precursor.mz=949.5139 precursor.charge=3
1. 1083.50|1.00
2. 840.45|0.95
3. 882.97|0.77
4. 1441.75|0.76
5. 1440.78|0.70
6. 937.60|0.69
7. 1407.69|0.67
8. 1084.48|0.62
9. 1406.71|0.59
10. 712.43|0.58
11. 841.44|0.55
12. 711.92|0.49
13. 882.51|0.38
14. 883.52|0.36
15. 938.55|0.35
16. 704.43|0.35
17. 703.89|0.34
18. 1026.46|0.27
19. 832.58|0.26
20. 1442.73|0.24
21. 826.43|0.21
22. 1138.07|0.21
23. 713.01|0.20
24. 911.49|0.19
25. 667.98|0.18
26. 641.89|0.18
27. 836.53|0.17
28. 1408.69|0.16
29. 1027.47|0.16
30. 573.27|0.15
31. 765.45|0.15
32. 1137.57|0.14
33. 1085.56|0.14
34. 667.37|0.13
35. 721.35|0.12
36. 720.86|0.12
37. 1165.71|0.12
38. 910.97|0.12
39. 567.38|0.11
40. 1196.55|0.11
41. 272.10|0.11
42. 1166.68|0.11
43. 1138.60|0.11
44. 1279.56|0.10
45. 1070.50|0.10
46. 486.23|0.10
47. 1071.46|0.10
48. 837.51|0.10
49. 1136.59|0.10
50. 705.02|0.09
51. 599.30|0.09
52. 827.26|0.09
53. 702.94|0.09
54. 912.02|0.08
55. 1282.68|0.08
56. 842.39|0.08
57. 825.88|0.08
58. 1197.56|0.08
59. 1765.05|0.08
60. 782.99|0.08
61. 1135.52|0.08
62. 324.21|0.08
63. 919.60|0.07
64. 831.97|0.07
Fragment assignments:
- 272.10: y2
- 573.27: y5
- 840.45: y8
- 1026.46: y10
- 1083.50: y11
- 1196.55: y12
- 1406.71: y14
- 703.89: y14++
- 782.99: y16++
- 765.45: b4
- 836.53: b5
- 937.60: b6
- 1282.68: b9
- 641.89: b9++
- 1440.78: b11
- 720.86: b11++
- 826.43: b13++
- 882.97: b14++
- 911.49: b15++
- 1138.07: b20++
- 919.60: b6-H2O
- 837.51: b5 M+1
- 841.44: y8 M+1
- 938.55: b6 M+1
- 1027.47: y10 M+1
- 1084.48: y11 M+1
- 1197.56: y12 M+1
- 1441.75: b11 M+1
First choice: [TMTpro]-FSLIATPFTSAPLIGADPGLADDPR - 0.90
Calculated monoisotopic mass: 2845.5187 Da
Error: +0.4 ppm
Matched intensity: 61%
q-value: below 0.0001
Source protein: TolB protein (KY5_0227c, A0A291Q171)
Protein positions: 875-899
Species: Streptomyces formicae
Neutral mass: 2845.520 Da
Residues whose order the peaks leave open: F1-I4, P7-T9, S10-A11, P12-L13, A16-D17, P18-L20, A21-D23, P24-R25

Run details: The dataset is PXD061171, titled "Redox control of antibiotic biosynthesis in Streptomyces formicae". Sampled organism(s): Streptomyces formicae. Sample details: material: whole-cell biomass; medium: SFM agar; time: 5 days growth. Digestion: trypsin. Acquired on Orbitrap Eclipse with CID. Fragment tolerance: 0.5 m/z.